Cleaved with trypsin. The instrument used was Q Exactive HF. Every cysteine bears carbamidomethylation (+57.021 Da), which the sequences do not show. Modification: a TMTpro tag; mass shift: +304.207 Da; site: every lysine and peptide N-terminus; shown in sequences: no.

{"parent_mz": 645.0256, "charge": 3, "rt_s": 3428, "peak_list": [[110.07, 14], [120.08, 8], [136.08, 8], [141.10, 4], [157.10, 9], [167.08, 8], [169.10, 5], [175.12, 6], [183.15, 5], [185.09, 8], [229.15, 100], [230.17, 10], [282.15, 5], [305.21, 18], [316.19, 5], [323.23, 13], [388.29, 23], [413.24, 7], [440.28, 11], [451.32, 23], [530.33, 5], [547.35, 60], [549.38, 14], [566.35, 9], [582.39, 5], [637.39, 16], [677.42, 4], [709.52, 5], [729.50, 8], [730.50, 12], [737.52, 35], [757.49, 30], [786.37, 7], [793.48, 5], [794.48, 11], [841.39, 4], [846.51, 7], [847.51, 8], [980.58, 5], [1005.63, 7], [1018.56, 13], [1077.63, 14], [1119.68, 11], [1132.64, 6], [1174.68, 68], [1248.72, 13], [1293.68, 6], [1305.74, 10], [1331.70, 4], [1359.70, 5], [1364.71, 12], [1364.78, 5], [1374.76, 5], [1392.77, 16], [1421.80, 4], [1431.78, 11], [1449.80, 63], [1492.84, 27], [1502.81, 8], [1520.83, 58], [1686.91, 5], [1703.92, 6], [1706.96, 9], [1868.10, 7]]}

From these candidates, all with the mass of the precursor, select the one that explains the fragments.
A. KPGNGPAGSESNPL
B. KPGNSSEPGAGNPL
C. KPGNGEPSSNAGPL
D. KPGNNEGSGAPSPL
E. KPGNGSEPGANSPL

D, that is, KPGNNEGSGAPSPL. b and y ions matched to peaks: 3 for A, 4 for B, 3 for C, 11 for D and 4 for E.

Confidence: secure, 99%
Fragment annotation: y2 229.15 | int. PSP 282.15 | cleaved tag 305.21 | y3 316.19 | y4 413.24 | a1 709.52 | b1 737.52 | b4 1005.63 | b5 1119.68 | b6 1248.72 | b7 1305.74 | a8 1364.78 | b8-H2O 1374.76 | b8 1392.77 | a9 1421.80 | b9-H2O 1431.78 | b9 1449.80 | a10 1492.84 | b10-H2O 1502.81 | b10 1520.83 | b12-H2O 1686.91